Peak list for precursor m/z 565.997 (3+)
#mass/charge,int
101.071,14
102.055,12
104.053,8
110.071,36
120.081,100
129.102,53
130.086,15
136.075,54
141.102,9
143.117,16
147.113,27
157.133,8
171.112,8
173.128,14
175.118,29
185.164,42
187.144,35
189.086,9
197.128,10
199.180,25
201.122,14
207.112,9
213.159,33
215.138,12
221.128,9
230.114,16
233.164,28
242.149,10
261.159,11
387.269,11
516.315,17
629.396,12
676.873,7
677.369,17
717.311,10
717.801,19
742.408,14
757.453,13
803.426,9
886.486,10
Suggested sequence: VLIQNK[+114.0429]EQLELVR, 99%
PTMs: a diglycine remnant of ubiquitin on K6 | Chemical formula: C74H130N22O23 | Calculated monoisotopic mass: 1694.9679 Da | Matched intensity: 26% | Bond coverage: 7 of 12 | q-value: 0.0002
Ions assigned: 185.164 is a(2), 213.159 is b(2), 175.118 is y(1), 516.315 is y(4), 101.071 is imm. Q, 742.408 is y(11)(2+), 757.453 is y(6), 629.396 is y(5), 102.055 is imm. E, 387.269 is y(3), 886.486 is y(7)

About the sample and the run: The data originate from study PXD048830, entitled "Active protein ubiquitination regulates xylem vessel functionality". The sample is from Arabidopsis thaliana. Arabidopsis seedlings carrying inducible VND7-VP16-GR, vector control, and seiv6 or seiv9 suppressor mutants were treated with dexamethasone or DMSO for 6 h. Ubiquitinated peptides were enriched and profiled to see how VND7 induction changes ubiquitination and how seiv mutations disturb it. Sample details: material: seedling; treatment: dexamethasone (DEX); dose: 10 uM; time: 6 h; medium: Murashige and Skoog medium; extract: ubiquitin remnant (K-ε-GG) peptide immunoprecipitation. Digestion enzyme: trypsin. The measurements used Q Exactive Plus as the mass spectrometer and HCD for fragmentation.